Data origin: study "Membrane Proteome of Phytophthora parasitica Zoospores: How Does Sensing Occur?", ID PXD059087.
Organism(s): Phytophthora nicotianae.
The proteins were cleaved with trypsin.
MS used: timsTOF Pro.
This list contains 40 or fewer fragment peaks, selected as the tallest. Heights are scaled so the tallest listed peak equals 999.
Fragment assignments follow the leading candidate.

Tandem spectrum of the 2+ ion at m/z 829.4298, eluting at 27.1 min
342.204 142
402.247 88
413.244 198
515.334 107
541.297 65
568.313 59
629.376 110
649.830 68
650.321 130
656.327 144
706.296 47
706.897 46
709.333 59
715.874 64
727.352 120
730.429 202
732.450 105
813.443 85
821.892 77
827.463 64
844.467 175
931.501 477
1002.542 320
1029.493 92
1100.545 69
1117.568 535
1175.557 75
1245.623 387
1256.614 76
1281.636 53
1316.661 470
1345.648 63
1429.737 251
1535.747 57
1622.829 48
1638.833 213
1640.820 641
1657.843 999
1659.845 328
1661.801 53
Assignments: 402.25 is y3, 515.33 is y4, 629.38 is y5, 730.43 is y6, 844.47 is y7, 931.50 is y8, 1002.54 is y9, 1117.57 is y10, 1245.62 is y11, 1316.66 is y12, 1429.74 is y13, 342.20 is b3, 413.24 is b4, 541.30 is b5, 656.33 is b6, 727.35 is b7, 1029.49 is b10, 1256.61 is b12, 1100.55 is y10-17, 649.83 is y12-18^2, 650.32 is y12-17^2
Top hit: DLLAQDASNTNLQVR [0.99]
Mods: none | Monoisotopic mass: 1656.8431 Da | Matched intensity: 57% | Cleavages seen: 11 of 14 | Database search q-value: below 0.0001 | Neutral mass: 1656.845 Da